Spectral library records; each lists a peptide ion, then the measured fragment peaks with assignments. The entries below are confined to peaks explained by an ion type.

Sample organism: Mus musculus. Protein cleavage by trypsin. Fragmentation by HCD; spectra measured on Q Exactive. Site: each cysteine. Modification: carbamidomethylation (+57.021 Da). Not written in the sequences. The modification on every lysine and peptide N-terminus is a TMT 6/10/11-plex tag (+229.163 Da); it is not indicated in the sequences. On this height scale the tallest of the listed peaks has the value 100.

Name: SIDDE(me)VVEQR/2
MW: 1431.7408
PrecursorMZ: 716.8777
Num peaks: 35
101.071 4 immonium Q
102.056 4 immonium E
112.087 12 immonium R-17
157.108 6 y1-18
158.092 21 y1-17
175.119 68 y1
229.119 5 internal ID
230.170 97 whole tag
240.098 5 internal EQ-18
241.083 4 internal DE(me)-18
243.134 4 internal E(me)V
258.109 4 internal EQ
259.092 4 internal DE(me)
285.167 11 y2-18
286.151 27 y2-17
303.178 96 y2
317.202 44 b1
344.144 4 internal IDD
374.119 5 internal DDE(me)
402.292 10 a2
430.286 13 b2
432.221 4 y3
473.185 4 internal DDE(me)V
545.314 55 b3
660.340 100 b4
773.415 50 y6
803.398 68 b5
874.472 15 a6
888.443 30 y7
902.468 43 b6
973.545 4 a7
1001.535 14 b7
1003.464 4 y8
1116.554 4 y9
1130.580 11 b8
Confidence: strong

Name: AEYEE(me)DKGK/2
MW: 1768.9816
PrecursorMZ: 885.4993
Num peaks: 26
136.076 5 immonium Y
230.171 100 whole tag
273.213 16 a1
301.207 24 b1
376.276 14 y1
402.255 14 a2
430.250 34 b2
433.298 19 y2
524.826 5 y5^2+
565.320 7 a3
593.311 9 b3
669.351 2 b7^2+
670.877 5 y7^2+
671.379 5 y7^2+ M+1
694.361 4 a4
722.356 11 b4
790.556 39 y3
865.418 5 b5
876.497 7 prec-18^2+
905.579 6 y4
980.442 33 b6
1048.642 6 y5
1177.684 3 y6
1340.745 7 y7
1469.790 4 y8
1470.793 5 y8 M+1
Confidence: strong